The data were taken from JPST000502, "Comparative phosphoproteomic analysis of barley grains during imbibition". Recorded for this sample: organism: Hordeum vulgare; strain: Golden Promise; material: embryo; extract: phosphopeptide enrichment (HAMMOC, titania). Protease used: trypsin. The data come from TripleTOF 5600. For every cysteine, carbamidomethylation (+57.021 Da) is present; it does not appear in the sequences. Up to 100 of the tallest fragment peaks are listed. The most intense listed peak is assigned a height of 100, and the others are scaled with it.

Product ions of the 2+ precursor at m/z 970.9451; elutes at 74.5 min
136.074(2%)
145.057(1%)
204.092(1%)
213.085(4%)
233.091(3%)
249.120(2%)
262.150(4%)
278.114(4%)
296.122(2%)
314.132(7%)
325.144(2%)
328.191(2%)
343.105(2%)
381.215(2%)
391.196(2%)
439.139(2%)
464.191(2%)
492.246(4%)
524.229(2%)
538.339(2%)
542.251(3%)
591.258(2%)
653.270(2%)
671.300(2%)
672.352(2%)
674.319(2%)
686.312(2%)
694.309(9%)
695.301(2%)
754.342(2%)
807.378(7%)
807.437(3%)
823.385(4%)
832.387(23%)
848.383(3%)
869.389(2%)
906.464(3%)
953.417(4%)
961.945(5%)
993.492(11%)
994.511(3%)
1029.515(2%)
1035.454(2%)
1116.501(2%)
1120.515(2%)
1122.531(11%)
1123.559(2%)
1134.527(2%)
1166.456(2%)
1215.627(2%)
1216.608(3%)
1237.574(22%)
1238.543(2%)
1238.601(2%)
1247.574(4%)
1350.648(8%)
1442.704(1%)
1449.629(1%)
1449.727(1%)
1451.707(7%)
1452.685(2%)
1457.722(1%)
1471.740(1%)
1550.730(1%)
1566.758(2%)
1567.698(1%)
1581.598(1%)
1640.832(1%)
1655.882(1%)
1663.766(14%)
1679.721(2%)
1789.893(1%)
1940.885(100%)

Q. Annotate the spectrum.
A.
262.15,y2
391.20,y3
492.25,y4
694.31,y5
906.46,y7
993.49,y8
1122.53,y9
1237.57,y10
1350.65,y11
1451.71,y12
1566.76,y13
1663.77,y14
832.39,y14^2+
278.11,b2
1247.57,b11
1449.63,b12
1550.73,b13
1679.72,b14
823.39,y14-H2O^2+
686.31,b6-H2O
1116.50,b10-H2O
961.95,parent-H2O^2+
1940.89,parent
213.09,int(PD)
296.12,int(PDT-H2O)
314.13,int(PDT)
136.07,imm(Y)

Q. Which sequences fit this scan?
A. YNPDTLDESVLW(ox)TESR, 90%

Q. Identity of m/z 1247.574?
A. m/z 1247.574 = b11; the first 11 residues (YNPDTLDESVL), charge 1+.